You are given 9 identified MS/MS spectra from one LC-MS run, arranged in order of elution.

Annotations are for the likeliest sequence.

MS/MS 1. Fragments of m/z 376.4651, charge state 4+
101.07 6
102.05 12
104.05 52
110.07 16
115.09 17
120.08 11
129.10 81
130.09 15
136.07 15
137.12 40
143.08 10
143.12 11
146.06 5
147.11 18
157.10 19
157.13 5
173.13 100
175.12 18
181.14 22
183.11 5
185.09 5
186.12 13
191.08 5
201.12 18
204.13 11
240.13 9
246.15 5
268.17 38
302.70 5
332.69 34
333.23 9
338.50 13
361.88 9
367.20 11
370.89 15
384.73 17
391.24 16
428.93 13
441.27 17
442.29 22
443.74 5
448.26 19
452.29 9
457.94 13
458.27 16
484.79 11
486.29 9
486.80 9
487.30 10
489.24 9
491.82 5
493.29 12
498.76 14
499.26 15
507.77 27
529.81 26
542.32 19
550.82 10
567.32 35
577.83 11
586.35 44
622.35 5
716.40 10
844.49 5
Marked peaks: y(1) +K 147.11 | y(6) 716.40 | y(7) +K 844.49 | y(8)++ +K 486.80 | y(9)++ +Q 550.82 | y(10)++ +A 586.35 | y(10)+++ 391.24 | y(11)+++ +L 428.93 | y(12)+++ +S 457.94 | y(1)-H2O 129.10 | y(1)-NH3 130.09 | y(9)-NH3++ 542.32 | y(10)-NH3++ 577.83 | a(2) 191.08 | immonium Q 101.07 | immonium M 104.05 | y(12)+++ M+1 458.27 | y(8)++ M+1 487.30
Plausible peptides: {"MSLAQKKDRVAQK": "99%"}

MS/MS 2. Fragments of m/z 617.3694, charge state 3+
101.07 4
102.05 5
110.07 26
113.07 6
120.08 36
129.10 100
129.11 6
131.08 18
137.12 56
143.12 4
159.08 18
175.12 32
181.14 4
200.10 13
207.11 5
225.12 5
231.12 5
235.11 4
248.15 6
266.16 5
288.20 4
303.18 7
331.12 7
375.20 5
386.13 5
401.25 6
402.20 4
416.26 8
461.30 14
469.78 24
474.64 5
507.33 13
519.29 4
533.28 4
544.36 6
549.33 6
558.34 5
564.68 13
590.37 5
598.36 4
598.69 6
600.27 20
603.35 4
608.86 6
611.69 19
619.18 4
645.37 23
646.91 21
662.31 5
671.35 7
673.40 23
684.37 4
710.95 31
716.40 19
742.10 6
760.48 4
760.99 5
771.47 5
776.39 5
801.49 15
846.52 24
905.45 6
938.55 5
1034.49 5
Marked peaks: y(1) +R 175.12 | y(2) +I 288.20 | y(4) +GA 416.26 | y(5) +K 544.36 | y(6) +E 673.40 | y(7) +K 801.49 | y(7)++ 401.25 | y(8) +H 938.55 | y(8)++ 469.78 | y(10)++ +LK 590.37 | y(11)++ +L 646.91 | y(12)++ +K 710.95 | y(13)++ +V 760.48 | y(15)++ +GD 846.52 | y(15)+++ 564.68 | y(16)+++ +T 598.36 | b(2) +GT 159.08 | b(4) +GD 331.12 | b(12)-NH3++ 645.37 | a(2) 131.08 | prec-NH3+++ 611.69 | KH internal 266.16 | immonium E 102.05 | immonium H 110.07 | y(16)+++ M+1 598.69 | y(13)++ M+1 760.99
Plausible peptides: {"GTGDVKLLKHKEKGAIR": "99%"}

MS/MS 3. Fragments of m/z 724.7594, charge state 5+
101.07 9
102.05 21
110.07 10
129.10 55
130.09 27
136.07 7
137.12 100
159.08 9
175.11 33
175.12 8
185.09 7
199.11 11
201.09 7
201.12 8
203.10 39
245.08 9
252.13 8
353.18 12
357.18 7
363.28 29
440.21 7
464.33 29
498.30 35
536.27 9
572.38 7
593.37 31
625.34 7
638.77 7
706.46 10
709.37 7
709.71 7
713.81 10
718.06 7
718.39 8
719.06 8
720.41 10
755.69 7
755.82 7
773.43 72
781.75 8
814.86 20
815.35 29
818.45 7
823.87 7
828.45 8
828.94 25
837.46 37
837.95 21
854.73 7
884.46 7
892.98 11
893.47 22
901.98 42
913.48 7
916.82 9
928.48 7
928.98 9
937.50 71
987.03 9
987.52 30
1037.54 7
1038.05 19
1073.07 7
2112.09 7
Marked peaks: y(5) 572.38 | y(14)++ 773.43 | y(15)++ +Q 837.46 | y(16)++ +E 901.98 | y(17)++ +A 937.50 | y(17)+++ 625.34 | y(18)++ +V 987.03 | y(20)++ +AT 1073.07 | y(22)+++ +PT 781.75 | b(2) +TT 203.10 | b(12)++ 638.77 | b(16)++ 823.87 | y(1)-H2O 129.10 | y(1)-NH3 130.09 | y(15)-H2O++ 828.45 | y(15)-NH3++ 828.94 | y(16)-H2O++ 892.98 | y(16)-NH3++ 893.47 | y(17)-NH3++ 928.98 | b(2)-H2O 185.09 | b(16)-H2O++ 814.86 | b(16)-NH3++ 815.35 | a(2) 175.11 | PT internal 199.11 | AE internal 201.09 | TV internal 201.12 | DE internal 245.08 | SPTA internal 357.18 | immonium Q 101.07 | immonium E 102.05
Plausible peptides: {"TTDEGAKNNEESPTATVAEQGEDITSKKDRGVLK with an M+1 precursor": "90%"}

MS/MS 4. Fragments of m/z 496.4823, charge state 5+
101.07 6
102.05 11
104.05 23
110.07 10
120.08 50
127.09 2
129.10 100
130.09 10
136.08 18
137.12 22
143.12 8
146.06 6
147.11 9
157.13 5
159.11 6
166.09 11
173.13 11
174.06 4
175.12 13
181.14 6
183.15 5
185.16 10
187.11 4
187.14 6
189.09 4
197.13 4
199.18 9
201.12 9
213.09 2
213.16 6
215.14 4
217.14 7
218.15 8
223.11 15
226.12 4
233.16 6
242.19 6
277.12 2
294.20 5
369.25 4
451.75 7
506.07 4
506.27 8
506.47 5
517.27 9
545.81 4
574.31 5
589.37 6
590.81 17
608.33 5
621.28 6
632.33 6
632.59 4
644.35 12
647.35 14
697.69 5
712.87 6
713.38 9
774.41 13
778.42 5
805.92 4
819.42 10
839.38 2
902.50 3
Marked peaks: y(1) +K 147.11 | y(2) +A 218.15 | y(7) 774.41 | y(8) +K 902.50 | y(8)++ 451.75 | y(9)++ +M 517.27 | y(10)++ +F 590.81 | y(11)++ +L 647.35 | y(12)++ +M 712.87 | y(14)++ +SV 805.92 | y(19)+++ 713.38 | b(2) +LK 242.19 | y(1)-H2O 129.10 | y(1)-NH3 130.09 | y(2)-NH3 201.12 | immonium Q 101.07 | immonium E 102.05 | immonium M 104.05 | immonium F 120.08
Plausible peptides: {"LKVLTNKASVMLFMKGNKQEAK": "99%"}

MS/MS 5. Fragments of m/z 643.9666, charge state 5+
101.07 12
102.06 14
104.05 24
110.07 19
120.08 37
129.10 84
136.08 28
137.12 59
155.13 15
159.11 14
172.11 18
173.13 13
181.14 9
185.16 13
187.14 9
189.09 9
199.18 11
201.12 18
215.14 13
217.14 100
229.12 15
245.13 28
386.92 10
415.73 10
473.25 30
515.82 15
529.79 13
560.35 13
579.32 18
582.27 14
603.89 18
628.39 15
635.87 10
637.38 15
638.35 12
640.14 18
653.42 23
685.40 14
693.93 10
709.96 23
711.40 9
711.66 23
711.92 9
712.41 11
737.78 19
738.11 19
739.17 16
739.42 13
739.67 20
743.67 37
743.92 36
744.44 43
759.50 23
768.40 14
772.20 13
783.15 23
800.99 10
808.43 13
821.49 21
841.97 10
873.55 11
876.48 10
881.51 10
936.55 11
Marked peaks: y(5) 560.35 | y(10)++ 515.82 | y(11)+++ +K 386.92 | y(12)++ +D 637.38 | y(13)++ +I 693.93 | y(14)++ +T 744.44 | y(15)++ +I 800.99 | y(18)++ +GDV 936.55 | y(25)+++ 881.51 | b(2) +MI 245.13 | b(15)++ 808.43 | y(13)-NH3++ 685.40 | a(2) 217.14 | immonium Q 101.07 | immonium E 102.06 | immonium M 104.05
Plausible peptides: {"MIESLTKDKVQAGDVITIDKATGKISKLGR": "90%"}

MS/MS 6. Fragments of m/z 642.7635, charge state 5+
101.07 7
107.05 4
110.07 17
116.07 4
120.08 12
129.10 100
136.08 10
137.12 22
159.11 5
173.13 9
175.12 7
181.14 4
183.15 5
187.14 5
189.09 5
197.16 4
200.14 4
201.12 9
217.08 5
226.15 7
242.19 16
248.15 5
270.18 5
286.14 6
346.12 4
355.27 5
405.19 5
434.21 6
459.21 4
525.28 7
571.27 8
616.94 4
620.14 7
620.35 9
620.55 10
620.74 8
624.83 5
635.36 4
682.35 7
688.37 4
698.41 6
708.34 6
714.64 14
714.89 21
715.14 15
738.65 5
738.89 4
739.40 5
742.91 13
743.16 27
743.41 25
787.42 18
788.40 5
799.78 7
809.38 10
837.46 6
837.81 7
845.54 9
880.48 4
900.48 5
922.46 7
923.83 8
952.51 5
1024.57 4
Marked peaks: y(1) +R 175.12 | y(3) +MQ 434.21 | y(4) +H 571.27 | y(4)++ 286.14 | y(5) +H 708.34 | y(6) +T 809.38 | y(6)++ 405.19 | y(7) +I 922.46 | y(10)++ +VQV 624.83 | y(11)++ +D 682.35 | y(12)++ +I 738.89 | y(13)++ +P 787.42 | y(13)+++ 525.28 | y(21)+++ 799.78 | y(22)+++ +L 837.46 | y(23)+++ +E 880.48 | y(25)+++ +SE 952.51 | y(27)^5 +KL 620.14 | b(2) +LK 242.19 | b(3) +L 355.27 | SEE internal 346.12 | LSEE internal 459.21 | immonium Q 101.07 | immonium H 110.07 | y(27)^5 M+1 620.35 | y(27)^5 M+2 620.55 | y(27)^5 M+3 620.74 | y(12)++ M+1 739.40
Plausible peptides: {"LKLSEELSGGRLKPKPIDVQVITHHMQR": "99%"}

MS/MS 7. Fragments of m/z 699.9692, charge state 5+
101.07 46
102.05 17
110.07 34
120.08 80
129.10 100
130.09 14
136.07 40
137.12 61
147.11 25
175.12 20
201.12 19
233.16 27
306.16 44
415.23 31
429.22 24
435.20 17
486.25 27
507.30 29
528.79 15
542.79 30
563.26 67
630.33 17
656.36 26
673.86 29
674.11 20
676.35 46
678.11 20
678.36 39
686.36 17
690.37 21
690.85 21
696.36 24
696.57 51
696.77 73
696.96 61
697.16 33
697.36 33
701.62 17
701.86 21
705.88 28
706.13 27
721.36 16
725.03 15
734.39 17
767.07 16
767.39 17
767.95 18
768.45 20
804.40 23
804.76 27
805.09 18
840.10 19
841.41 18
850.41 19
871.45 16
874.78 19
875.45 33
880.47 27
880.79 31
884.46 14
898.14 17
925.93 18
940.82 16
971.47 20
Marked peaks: y(1) +R 175.12 | y(2) +M 306.16 | y(3) +E 435.20 | y(4) +Q 563.26 | y(5) +I 676.35 | y(6) +Q 804.40 | y(7) +A 875.45 | y(12)++ 721.36 | y(14)++ +EE 850.41 | y(19)+++ 767.07 | y(20)+++ +L 804.76 | y(22)+++ +NI 880.47 | b(7)++ 429.22 | b(8) +N 971.47 | b(8)++ 486.25 | b(9)++ +I 542.79 | b(23)+++ 898.14 | b(24)+++ +Q 940.82 | y(14)-H2O++ 841.41 | prec-H2O^5 696.36 | prec-NH3^5 696.57 | immonium Q 101.07 | immonium E 102.05 | immonium H 110.07 | prec-NH3^5 M+1 696.77 | prec-NH3^5 M+2 696.96 | prec-NH3^5 M+3 697.16
Plausible peptides: {"SKREQEVNILKKTLEEEAKTHEAQIQEMR": "90%"}

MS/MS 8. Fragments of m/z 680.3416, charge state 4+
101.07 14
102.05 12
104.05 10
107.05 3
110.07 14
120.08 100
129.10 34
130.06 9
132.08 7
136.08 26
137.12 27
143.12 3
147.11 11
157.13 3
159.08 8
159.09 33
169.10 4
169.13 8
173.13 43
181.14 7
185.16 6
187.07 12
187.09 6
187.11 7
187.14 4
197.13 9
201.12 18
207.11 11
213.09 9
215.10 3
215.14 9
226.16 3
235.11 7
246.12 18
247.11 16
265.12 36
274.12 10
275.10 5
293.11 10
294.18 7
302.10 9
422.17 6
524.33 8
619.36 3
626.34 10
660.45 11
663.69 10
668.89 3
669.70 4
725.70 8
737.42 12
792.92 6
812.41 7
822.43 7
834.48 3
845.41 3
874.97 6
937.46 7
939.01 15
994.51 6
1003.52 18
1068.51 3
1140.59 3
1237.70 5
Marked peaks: y(1) +K 147.11 | y(2) +F 294.18 | y(7) 834.48 | y(11) 1237.70 | y(11)++ 619.36 | y(12)++ +V 668.89 | y(13)++ +H 737.42 | y(15)++ +FQ 874.97 | y(17)++ +GA 939.01 | y(17)+++ 626.34 | y(18)++ +E 1003.52 | b(2) +EY 293.11 | y(1)-H2O 129.10 | y(14)-NH3++ 792.92 | y(18)-H2O++ 994.51 | b(2)-H2O 275.10 | b(3)-H2O 422.17 | a(1) 102.05 | a(2) 265.12 | EG-CO internal 159.08 | EG internal 187.07 | FS-CO internal 207.11 | FS internal 235.11 | SW-CO internal 246.12 | SW internal 274.12 | immonium Q 101.07 | immonium H 110.07 | immonium F 120.08 | immonium Y 136.08 | immonium W 159.09
Plausible peptides: {"EYFSWEGAFQHVGKAFNQGKIFK": "90%"}

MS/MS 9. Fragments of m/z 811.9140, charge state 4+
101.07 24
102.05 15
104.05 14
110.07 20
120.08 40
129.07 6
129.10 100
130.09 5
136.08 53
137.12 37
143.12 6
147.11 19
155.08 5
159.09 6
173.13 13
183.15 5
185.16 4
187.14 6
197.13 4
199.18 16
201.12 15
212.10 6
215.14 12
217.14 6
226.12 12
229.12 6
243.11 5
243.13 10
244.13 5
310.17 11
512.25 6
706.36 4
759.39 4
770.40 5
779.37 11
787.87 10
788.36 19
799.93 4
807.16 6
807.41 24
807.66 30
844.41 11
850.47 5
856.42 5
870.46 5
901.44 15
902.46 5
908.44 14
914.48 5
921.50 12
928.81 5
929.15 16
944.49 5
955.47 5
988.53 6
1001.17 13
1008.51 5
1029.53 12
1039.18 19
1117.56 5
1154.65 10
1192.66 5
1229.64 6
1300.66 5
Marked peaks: y(1) +K 147.11 | y(2) +Y 310.17 | y(4) +MA 512.25 | y(6) +FE 788.36 | y(7) +L 901.44 | y(8) +K 1029.53 | y(25)+++ 928.81 | y(28)+++ +DSE 1039.18 | b(2) +KD 244.13 | b(15)++ 787.87 | b(16)++ +L 844.41 | b(17)++ +Q 908.44 | y(1)-H2O 129.10 | y(1)-NH3 130.09 | y(12)-NH3++ 706.36 | y(13)-NH3++ 770.40 | y(15)-NH3++ 870.46 | b(2)-H2O 226.12 | b(15)-NH3++ 779.37 | prec-H2O++++ 807.16 | prec-NH3++++ 807.41 | SL-CO internal 173.13 | SL internal 201.12 | immonium Q 101.07 | immonium E 102.05 | immonium M 104.05 | immonium F 120.08 | immonium Y 136.08 | prec-NH3++++ M+1 807.66 | y(25)+++ M+1 929.15
Plausible peptides: {"KDSETGENIRQAASSLQQASLKLFEMAYK with an M+1 precursor": "90%"}

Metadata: In terms of species, the sample is from Homo sapiens. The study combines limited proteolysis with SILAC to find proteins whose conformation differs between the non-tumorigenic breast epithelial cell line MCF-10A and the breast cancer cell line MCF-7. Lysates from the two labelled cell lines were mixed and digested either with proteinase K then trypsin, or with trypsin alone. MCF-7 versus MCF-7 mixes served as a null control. Recorded for this sample: material: cell lysate; method: SILAC, Q Exactive; silac pair: MCF-10A vs MCF-7. Protease for the digest: trypsin. Precursors were fragmented using HCD.